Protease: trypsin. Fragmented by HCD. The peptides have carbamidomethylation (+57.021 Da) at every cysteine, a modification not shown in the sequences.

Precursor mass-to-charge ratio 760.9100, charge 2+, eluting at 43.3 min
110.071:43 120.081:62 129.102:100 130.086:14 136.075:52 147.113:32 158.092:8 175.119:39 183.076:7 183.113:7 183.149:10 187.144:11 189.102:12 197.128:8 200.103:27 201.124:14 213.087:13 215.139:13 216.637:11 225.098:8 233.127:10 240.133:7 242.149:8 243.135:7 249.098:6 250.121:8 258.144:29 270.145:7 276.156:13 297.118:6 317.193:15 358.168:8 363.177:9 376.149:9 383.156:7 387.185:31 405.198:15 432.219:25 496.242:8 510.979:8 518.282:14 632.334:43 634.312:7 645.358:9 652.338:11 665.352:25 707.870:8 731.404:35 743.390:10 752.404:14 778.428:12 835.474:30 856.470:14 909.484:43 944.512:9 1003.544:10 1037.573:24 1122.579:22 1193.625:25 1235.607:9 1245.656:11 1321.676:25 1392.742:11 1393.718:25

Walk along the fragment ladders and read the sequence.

For the precursor at m/z 760.9100 in charge state 2+, the neutral mass is 1519.805 Da.

y series, C-terminal residue first, counted from water plus a proton (19.018):
y1 147.113: +128.095 = K
y2 276.156: +129.043 = E
y3 405.198: +129.042 = E
y4 518.282: +113.084 = L/I
y5 665.352: +147.070 = F
y6 778.428: +113.076 = L/I
y7 909.484: +131.056 = M
y9 1122.579: +213.095 = a gap that may be N + V (this step gives no order)
y10 1193.625: +71.046 = A
y11 1321.676: +128.051 = Q
Last y ion to whole peptide (MH+): 199.14 = a gap that may be A + K (this step gives no order)

The b series is read from the N-terminus and starts from a proton (1.007):
b? 743.390: +742.383 = a gap that this step does not resolve
b? 856.470: +113.080 = L/I
b? 1003.544: +147.074 = F
b? 1245.656: +242.112 = a gap that may be E + L/I, or N + Q (this step gives no order)
Final b -> MH+ less water: 257.15 = a gap that may be E + K, or R + T (this step gives no order)

Partial sequence: {199.14}QA{213.095}MLFLEEK. Mass does not tell L from I, so L stands for either.

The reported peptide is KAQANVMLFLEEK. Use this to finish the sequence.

KA weighs 199.132, for the gap of 199.14.
NV weighs 213.111, for the gap of 213.095.
Calculated mass 1519.807 Da; observed 1519.805 Da.

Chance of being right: 99%
Fragment ions:
147.113: y1
276.156: y2
405.198: y3
518.282: y4
665.352: y5
778.428: y6
909.484: y7
1122.579: y9
1193.625: y10
1321.676: y11
1392.742: y12
743.390: b7
856.470: b8
1003.544: b9
1245.656: b11
129.102: y1-H2O
130.086: y1-NH3
258.144: y2-H2O
387.185: y3-H2O
652.338: y11-H2O^2
183.113: b2-NH3
496.242: b5-NH3
752.404: parent-NH3^2
120.081: imm. F